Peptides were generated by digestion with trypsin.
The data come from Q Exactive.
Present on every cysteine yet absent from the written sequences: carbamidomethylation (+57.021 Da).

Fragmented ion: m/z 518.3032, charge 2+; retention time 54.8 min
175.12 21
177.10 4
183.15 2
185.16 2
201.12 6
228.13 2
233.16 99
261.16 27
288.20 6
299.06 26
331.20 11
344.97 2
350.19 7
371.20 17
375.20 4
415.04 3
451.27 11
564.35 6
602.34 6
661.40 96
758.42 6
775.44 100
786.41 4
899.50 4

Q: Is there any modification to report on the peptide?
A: Nope.

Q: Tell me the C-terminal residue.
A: Arginine, written R.

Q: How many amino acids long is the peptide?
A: Residue count: 8.

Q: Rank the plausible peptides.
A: FINPIYIR, almost certain

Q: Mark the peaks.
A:
ion	m/z
y1	175.12
int IN	228.13
a2	233.16
b2	261.16
y2	288.20
y5 2+	331.20
b3	375.20
y3	451.27
y4	564.35
y5	661.40
y6-NH3	758.42
y6	775.44

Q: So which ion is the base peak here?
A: m/z 775.44 is due to y6, that is, the last 6 residues (NPIYIR), charge 1+.

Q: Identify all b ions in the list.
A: b2 and b3.

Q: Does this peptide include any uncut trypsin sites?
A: No missed sites.